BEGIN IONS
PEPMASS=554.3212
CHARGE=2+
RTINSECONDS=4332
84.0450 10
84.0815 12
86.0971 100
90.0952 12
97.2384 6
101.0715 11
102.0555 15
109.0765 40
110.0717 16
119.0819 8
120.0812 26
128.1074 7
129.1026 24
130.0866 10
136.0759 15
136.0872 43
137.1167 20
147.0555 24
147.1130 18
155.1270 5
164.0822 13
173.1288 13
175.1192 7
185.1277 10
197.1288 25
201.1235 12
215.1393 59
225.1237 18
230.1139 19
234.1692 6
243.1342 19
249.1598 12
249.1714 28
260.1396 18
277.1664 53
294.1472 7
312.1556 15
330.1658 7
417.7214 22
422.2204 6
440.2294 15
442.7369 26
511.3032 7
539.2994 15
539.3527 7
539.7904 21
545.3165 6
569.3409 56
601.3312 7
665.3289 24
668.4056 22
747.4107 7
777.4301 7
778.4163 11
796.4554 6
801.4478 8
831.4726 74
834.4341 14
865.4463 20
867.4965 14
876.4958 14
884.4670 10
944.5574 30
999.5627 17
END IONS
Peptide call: [Delta:H(2)C(2)]-HLYVPTVPR, moderate
Precursor neutral mass: 1106.628 Da
Peak labels:
86.0971,L/I immonium
110.0717,H immonium
136.0759,Y immonium
136.0872,a1
164.0822,b1
173.1288,int(TV-CO)
175.1192,y1
197.1288,int(VP)
201.1235,int(TV)
249.1714,a2
277.1664,b2
422.2204,b3-H2O
440.2294,b3
511.3032,a4
539.2994,b4
545.3165,prec-H2O++
569.3409,y5
668.4056,y6
831.4726,y7
944.5574,y8

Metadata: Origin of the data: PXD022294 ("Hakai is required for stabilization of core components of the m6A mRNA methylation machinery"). The sample is from Drosophila melanogaster. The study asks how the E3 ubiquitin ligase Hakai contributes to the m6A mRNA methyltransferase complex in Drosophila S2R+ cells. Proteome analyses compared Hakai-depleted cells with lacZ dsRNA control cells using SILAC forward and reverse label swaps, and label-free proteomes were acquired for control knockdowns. Recorded for this sample: strain: S2R+; material: cells; silac mix: Hakai knockdown (heavy) vs lacZ control knockdown (light), forward. The peptides result from digestion with trypsin. Instrument: Q Exactive Plus, HCD.